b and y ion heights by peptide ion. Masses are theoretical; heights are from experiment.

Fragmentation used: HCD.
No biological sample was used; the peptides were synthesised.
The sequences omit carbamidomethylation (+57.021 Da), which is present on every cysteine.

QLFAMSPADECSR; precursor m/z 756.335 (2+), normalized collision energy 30
175.119 3 y1
242.150 27 b2
389.218 27 b3
417.674 11 y7++
422.182 8 y3
460.255 9 b4
461.190 2 y8++
551.224 26 y4
666.251 6 y5
737.288 8 y6
834.341 100 y7
921.373 97 y8
1052.414 56 y9
1123.451 53 y10
1270.519 63 y11
1383.603 2 y12

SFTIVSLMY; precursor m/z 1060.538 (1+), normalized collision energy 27
235.108 12 b2
313.122 33 y2
336.155 90 b3
449.239 100 b4
548.308 52 b5
612.306 6 y5
635.340 49 b6
748.424 31 b7
879.464 16 b8

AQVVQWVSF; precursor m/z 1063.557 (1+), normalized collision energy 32
200.103 76 b2
253.118 6 y2
299.171 100 b3
398.240 39 b4
526.298 19 b5
712.378 37 b6
811.446 17 b7

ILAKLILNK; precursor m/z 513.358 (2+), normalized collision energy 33
147.113 100 y1
227.175 26 b2
261.156 19 y2
298.213 3 b3
364.755 5 y6++
374.240 13 y3
400.274 12 y7++
426.307 13 b4
456.816 26 y8++
487.324 10 y4
539.392 16 b5
600.408 18 y5
652.476 9 b6
728.503 11 y6
765.560 3 b7
799.540 38 y7
912.624 10 y8

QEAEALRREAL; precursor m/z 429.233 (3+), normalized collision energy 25
132.102 22 y1
379.238 4 y6++
414.756 36 y7++
479.277 33 y8++
514.796 100 y9++
579.317 19 y10++

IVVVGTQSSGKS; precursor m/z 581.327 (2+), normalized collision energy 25
106.050 1 y1
213.160 76 b2
234.145 1 y2
291.166 3 y3
312.228 45 b3
376.183 1 y8++
378.198 3 y4
411.297 12 b4
425.717 3 y9++
465.230 5 y5
468.318 3 b5
475.251 25 y10++
524.785 2 y11++
528.806 1 b11++
569.366 1 b6
593.289 3 y6
694.337 10 y7
697.424 1 b7
751.358 73 y8
784.456 1 b8
850.427 63 y9
871.488 1 b9
928.510 1 b10
949.495 100 y10
1048.563 8 y11

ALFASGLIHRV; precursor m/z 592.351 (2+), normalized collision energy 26
185.128 28 b2
274.187 14 y2
332.197 37 b3
347.722 2 y6++
391.238 13 y7++
403.234 14 b4
411.246 25 y3
426.756 20 y8++
490.266 5 b5
500.290 100 y9++
524.330 28 y4
533.811 19 b10++
547.287 6 b6
556.832 14 y10++
637.414 10 y5
660.372 10 b7
694.436 46 y6
773.456 3 b8
781.468 85 y7
852.505 67 y8
910.515 8 b9
999.573 54 y9

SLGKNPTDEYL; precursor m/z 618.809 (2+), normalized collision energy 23
132.102 25 y1
201.123 54 b2
295.165 81 y2
386.240 10 b4
471.730 26 b9++
500.283 27 b5
553.262 31 b10++
737.335 14 y6
813.410 13 b8
851.378 11 y7
942.453 100 b9
979.473 9 y8
1036.495 54 y9
1105.516 29 b10